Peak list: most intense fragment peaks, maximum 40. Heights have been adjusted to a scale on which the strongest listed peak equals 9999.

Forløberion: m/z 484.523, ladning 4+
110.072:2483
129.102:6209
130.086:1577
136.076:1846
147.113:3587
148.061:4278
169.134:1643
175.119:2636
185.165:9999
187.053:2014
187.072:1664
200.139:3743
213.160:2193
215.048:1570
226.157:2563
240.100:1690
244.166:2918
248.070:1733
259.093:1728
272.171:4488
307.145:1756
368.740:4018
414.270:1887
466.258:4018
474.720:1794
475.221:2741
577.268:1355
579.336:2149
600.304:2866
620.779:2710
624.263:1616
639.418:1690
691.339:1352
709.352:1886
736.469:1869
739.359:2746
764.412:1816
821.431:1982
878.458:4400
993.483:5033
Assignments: 147.113 = y1 | 414.270 = y4 | 639.418 = y6 | 736.469 = y7 | 368.740 = y7²⁺ | 600.304 = b12²⁺ | 129.102 = y1-H2O | 130.086 = y1-NH3 | 200.139 = y2-H2O | 466.258 = y9-NH3²⁺
Proposed peptide: SGPKPFSASKPDPPKPVAK
Est. probability: 60%
Other possibilities: something unlisted (40%)
Probably mixed in: VISC(+57.02)DGGGGALGHPR (3+), giving 175.119 = y1 | 213.160 = b2 | 272.171 = y2 | 579.336 = y5 | 764.412 = y8 | 821.431 = y9 | 878.458 = y10 | 993.483 = y11

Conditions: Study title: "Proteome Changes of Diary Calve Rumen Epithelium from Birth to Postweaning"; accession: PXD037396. Source species: Bos taurus. Enzymatic digestion was performed using trypsin. The spectra come from Q Exactive HF, and fragmentation was by HCD.